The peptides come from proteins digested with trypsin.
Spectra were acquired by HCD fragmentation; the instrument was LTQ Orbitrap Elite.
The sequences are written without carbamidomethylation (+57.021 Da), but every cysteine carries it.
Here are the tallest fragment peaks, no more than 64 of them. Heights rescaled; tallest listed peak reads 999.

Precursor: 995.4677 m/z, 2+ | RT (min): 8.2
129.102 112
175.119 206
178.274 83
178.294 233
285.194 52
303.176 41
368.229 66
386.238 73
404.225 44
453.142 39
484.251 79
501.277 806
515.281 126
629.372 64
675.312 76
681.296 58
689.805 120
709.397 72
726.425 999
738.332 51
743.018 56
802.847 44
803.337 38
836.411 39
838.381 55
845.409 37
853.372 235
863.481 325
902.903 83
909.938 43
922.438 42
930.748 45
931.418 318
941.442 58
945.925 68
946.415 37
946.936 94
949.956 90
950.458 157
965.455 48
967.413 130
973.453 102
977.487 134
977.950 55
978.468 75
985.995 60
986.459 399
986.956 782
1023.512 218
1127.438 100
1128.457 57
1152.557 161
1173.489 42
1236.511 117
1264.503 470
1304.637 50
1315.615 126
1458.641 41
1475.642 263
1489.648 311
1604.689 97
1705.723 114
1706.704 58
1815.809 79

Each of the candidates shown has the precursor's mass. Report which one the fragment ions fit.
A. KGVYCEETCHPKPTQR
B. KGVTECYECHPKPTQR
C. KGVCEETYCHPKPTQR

Select B (KGVTECYECHPKPTQR).

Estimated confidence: confident, 99%
Annotation: 175.119 y1; 303.176 y2; 404.225 y3; 501.277 y4; 629.372 y5; 726.425 y6; 863.481 y7; 1023.512 y8; 1152.557 y9; 1315.615 y10; 1475.642 y11; 738.332 y11 2+; 1604.689 y12; 802.847 y12 2+; 1705.723 y13; 853.372 y13 2+; 902.903 y14 2+; 931.418 y15 2+; 285.194 b3; 386.238 b4; 515.281 b5; 675.312 b6; 838.381 b7; 967.413 b8; 1127.438 b9; 1264.503 b10; 1489.648 b12; 1815.809 b15; 484.251 y4-NH3; 709.397 y6-NH3; 368.229 b4-H2O; 1236.511 a10; 986.459 p-H2O 2+; 986.956 p-NH3 2+; 453.142 internal-ECY